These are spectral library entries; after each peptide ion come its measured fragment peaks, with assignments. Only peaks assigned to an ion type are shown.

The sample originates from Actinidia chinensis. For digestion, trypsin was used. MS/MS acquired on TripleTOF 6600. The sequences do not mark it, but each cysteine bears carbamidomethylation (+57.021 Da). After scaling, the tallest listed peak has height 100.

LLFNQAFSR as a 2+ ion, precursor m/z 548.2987
120.0784	12	imm F
199.1812	34	a_2
227.1766	23	b_2
262.1192	6	internal FN
409.2207	6	y_3
480.2612	13	y_4
539.2856	8	precursor-H2O++
608.3154	13	y_5
722.3678	31	y_6
852.3982	4	y_7-NH3
869.4252	100	y_7
964.5002	4	y_8-H2O
Certainty: 0.99